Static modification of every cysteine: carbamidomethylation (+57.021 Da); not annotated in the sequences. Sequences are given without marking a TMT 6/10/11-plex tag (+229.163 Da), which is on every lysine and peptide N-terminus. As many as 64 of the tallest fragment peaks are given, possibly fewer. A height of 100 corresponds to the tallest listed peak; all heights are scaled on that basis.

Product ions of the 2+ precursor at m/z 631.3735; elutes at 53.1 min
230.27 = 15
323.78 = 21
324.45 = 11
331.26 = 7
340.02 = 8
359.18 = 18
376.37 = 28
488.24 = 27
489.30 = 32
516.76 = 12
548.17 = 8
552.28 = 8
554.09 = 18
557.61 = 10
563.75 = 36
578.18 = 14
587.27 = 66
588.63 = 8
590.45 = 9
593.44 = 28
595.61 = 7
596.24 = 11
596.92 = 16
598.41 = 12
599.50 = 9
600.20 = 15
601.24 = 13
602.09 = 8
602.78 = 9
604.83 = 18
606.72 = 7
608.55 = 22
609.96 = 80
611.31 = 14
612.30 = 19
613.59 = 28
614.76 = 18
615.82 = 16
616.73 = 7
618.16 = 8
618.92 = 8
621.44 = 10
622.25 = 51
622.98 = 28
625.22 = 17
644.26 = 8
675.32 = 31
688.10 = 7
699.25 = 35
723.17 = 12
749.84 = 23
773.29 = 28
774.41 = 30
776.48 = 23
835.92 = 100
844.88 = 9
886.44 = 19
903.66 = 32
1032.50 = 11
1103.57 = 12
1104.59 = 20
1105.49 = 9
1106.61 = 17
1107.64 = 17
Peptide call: EEVGEIK - 98%
Elemental formula: C50[13C]8H98N10[15N]2O18
Monoisotopic mass: 1260.7331 Da
Precursor error: -0.5 ppm
Bonds covered: 6 of 6
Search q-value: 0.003
From protein: Potassium channel subfamily K member 10 (Kcnk10, Q8BUW1)
Residues: 328-334
Taxon: Mus musculus
Measured neutral mass: 1260.732 Da
Peak labels: 331.26: a(1), 359.18: b(1), 376.37: y(1), 488.24: b(2), 489.30: y(2), 587.27: b(3), 622.25: precursor-H2O++, 644.26: b(4), 675.32: y(4), 773.29: b(5), 774.41: y(5), 886.44: b(6), 903.66: y(6)

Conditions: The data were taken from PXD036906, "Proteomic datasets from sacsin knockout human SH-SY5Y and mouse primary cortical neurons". Species: Mus musculus. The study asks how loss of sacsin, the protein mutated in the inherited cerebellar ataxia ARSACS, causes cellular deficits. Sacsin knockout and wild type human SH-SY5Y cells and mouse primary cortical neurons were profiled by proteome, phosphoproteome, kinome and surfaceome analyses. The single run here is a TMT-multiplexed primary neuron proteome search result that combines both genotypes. The digest was prepared with trypsin. Fragmentation type: CID. Fragment masses are of low resolution, good to about 0.5 m/z.